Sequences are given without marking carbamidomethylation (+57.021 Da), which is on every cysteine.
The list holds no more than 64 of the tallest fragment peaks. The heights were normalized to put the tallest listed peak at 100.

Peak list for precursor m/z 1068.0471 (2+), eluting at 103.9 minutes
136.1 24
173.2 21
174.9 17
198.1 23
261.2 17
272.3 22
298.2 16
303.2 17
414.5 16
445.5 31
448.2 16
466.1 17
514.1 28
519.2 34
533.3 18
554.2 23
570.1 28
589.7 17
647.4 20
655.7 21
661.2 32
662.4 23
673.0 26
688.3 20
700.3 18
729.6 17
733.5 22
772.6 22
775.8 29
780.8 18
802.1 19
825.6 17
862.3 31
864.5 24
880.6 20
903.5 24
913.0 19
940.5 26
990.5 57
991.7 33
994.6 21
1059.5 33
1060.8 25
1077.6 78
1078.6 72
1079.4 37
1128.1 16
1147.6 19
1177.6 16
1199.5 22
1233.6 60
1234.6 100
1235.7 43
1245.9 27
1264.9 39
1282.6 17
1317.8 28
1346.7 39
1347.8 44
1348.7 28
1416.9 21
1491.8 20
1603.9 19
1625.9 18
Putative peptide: TAVFLEQLGVSGASQQAWSR [very high, 99%]
Modifications: none
Monoisotopic mass: 2134.0807 Da
Matched intensity: 28%
Backbone bonds with an ion: 13 of 19
Measured neutral mass: 2134.080 Da
Order not fixed by the main ion series: T1-A2, F4-L5, G9-V10, G12-A13, S14-Q15, W18-S19
Explained peaks: 173.2 -> b2 | 174.9 -> y1 | 272.3 -> b3 | 448.2 -> y3 | 519.2 -> y4 | 647.4 -> y5 | 661.2 -> b6 | 772.6 -> b7-17 | 862.3 -> y7 | 990.5 -> y9 | 991.7 -> y9+i | 1077.6 -> y10 | 1233.6 -> y12 | 1346.7 -> y13 | 1603.9 -> y15

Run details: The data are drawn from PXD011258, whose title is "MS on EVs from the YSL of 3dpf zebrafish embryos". Organism: Danio rerio. Embryos dissociated with collagenase I; exosomes isolated from supernatant by ultracentrifugation; GFP-trap enrichment; nanoLC C18 100 min gradient on Orbitrap Fusion, HCD with ion trap MS2. The sample: material: extracellular vesicles. Protein cleavage by trypsin. The measurements used LTQ Orbitrap as the mass spectrometer and HCD for fragmentation. Fragments were measured at unit resolution, so match them within 0.5 m/z.